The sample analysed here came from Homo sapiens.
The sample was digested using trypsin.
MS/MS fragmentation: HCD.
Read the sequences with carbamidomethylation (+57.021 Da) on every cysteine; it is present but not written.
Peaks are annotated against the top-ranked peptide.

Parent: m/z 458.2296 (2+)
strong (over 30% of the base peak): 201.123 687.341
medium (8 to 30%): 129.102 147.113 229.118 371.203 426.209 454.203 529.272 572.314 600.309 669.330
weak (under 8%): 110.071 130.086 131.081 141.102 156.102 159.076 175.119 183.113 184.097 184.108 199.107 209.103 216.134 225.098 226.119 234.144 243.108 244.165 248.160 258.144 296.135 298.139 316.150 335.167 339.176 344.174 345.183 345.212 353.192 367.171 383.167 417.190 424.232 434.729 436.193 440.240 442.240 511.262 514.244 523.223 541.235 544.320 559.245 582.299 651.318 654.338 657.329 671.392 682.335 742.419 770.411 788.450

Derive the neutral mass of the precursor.
914.445 Da, which is the difference m/z − 1.00728 multiplied by 2.

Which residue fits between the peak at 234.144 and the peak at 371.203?
The step is 137.059; histidine (H) has residue mass 137.059 and matches it.

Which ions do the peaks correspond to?
a2 201.123 | y7 687.341 | y5 529.272 | y1-H2O 129.102 | y6 600.309 | y3 371.203 | b2 229.118 | y1 147.113 | y7-H2O 669.330 | y2 234.144 | y3-H2O 353.192 | internal SAH 296.135 | b3-H2O 298.139 | y1-NH3 130.086 | internal HS 225.098 | imm. H 110.071 | y4 442.240 | internal SA-CO 131.081 | internal ASAH 367.171 | y5-H2O 511.262 | internal SA 159.076 | b3 316.150 | internal AH 209.103 | y7²⁺ 344.174 | y6-H2O 582.299 | internal SAHS 383.167 | y7-H2O²⁺ 335.167 | y4-H2O 424.232 | y2-H2O 216.134

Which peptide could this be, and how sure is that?
DLSASAHSK
Confidence: 99%

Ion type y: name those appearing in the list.
y1, y2, y3, y4, y5, y6 and y7.